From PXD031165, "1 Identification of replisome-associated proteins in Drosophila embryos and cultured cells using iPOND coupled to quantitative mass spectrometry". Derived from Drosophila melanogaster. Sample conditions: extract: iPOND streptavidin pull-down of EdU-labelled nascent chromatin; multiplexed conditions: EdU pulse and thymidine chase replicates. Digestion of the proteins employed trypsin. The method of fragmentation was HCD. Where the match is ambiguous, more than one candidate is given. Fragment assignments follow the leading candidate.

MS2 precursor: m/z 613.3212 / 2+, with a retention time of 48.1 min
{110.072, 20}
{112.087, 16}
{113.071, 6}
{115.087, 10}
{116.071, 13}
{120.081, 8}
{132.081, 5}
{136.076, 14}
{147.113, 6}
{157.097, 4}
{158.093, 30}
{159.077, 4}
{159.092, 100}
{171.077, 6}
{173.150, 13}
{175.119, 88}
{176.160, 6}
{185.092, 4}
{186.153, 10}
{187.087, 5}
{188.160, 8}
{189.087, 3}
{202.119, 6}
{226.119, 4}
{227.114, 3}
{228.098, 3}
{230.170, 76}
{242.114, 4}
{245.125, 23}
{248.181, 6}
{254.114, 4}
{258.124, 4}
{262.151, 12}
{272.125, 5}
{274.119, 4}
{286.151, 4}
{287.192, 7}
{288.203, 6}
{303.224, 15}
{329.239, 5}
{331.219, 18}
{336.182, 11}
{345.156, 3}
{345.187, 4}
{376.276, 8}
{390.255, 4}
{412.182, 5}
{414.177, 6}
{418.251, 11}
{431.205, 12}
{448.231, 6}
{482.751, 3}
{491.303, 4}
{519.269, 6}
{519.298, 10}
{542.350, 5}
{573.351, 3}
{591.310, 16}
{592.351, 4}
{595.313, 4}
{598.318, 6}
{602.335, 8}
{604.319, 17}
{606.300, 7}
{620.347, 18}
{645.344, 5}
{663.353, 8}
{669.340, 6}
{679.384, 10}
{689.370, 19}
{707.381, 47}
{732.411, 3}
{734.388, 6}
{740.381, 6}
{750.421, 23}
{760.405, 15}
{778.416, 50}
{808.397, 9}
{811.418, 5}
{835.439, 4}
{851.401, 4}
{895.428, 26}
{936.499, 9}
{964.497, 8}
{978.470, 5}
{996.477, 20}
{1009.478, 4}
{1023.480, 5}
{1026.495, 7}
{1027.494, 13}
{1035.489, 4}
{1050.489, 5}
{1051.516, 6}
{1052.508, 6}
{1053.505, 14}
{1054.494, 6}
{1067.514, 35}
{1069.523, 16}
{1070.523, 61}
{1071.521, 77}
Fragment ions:
mz,ion
175.119,y1 +R
262.151,y2 +S
448.231,y3 +W
519.269,y4 +A
606.300,y5 +S
808.397,y7 +TT
895.428,y8 +S
331.219,b1 +[TMT6plex]-T
418.251,b2 +S
519.298,b3 +T
620.347,b4 +T
707.381,b5 +S
778.416,b6 +A
964.497,b7 +W
158.093,y1-NH3
245.125,y2-NH3
431.205,y3-NH3
602.335,b4-H2O
689.370,b5-H2O
760.405,b6-H2O
303.224,a1
390.255,a2
491.303,a3
592.351,a4
679.384,a5
750.421,a6
936.499,a7
604.319,precursor-H2O++
159.077,int(SA)
171.077,int(ST-H2O)
189.087,int(ST)
258.124,int(AW)
274.119,int(WS)
345.156,int(SAW)
112.087,imm(R-NH3)
159.092,imm(W)
230.170,whole tag
Candidate peptides:
- [TMT6plex]-TSTTSAWSR | 0.99
Molecular formula: C49[13C]4H85N14[15N]O18; Monoisotopic mass: 1224.6302 Da; Mass error: -1.9 ppm; Matched intensity: 55%; Source protein: DNA primase small subunit (Prim1, Q24317); Position in protein: 307-315; Order taken from the database: none